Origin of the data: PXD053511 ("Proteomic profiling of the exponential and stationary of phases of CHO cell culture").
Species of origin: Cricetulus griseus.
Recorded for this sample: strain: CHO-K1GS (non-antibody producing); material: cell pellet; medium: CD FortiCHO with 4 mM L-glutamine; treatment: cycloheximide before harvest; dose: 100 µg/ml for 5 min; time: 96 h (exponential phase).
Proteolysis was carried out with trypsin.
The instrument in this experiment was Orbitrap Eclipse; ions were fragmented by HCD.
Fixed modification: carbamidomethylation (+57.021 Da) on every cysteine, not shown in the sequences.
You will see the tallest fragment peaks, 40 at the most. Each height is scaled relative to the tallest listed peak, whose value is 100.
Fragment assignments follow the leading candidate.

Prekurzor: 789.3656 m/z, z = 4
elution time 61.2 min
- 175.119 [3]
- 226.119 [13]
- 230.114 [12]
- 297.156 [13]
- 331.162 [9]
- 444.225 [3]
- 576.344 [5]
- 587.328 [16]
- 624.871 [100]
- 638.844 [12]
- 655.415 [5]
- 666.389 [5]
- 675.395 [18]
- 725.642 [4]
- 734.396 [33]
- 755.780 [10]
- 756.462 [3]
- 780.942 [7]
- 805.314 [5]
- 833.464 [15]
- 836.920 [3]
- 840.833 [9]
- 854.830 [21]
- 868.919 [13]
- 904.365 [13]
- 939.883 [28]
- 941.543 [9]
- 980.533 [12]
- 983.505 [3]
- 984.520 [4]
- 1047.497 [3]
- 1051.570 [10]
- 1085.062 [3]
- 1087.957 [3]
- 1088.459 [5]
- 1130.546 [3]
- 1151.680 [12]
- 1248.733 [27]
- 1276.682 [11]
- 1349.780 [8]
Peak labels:
175.119,y1 +R
587.328,y5
734.396,y6 +F
833.464,y7 +V
980.533,y8 +F
1051.570,y9 +A
1276.682,y11 +PQ
638.844,y11 2+
854.830,b15 2+
904.365,b16 2+ +V
939.883,b17 2+ +A
1087.957,b20 2+ +PQA
725.642,b20 3+
297.156,APQ internal
444.225,PQAF internal
1088.459,b20 2+ M+1
Likeliest peptide: TPHGTSEEGHCEEEQVAPQAFVFGQNLR [very likely]
Modifications: only the fixed ones | Monoisotopic mass: 3153.4210 Da | Precursor mass error: +3.9 ppm | Intensity explained: 41% | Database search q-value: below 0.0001 | From protein: Ran-binding protein 3 (Ranbp3, A0A8C2MWX0) | Protein positions: 232-259 | Taxon: Cricetulus griseus | Precursor neutral mass: 3153.433 Da | Order taken from the database: T1-Q15, P18-Q19, G24-L27
Probably mixed in: TQTPPLGQTPQLGLK (2+, m/z 789.95): b2 230.114, b3 331.162, y6 655.415, y7 756.462, y9 941.543, y11 1151.680, y12 1248.733, y13 1349.780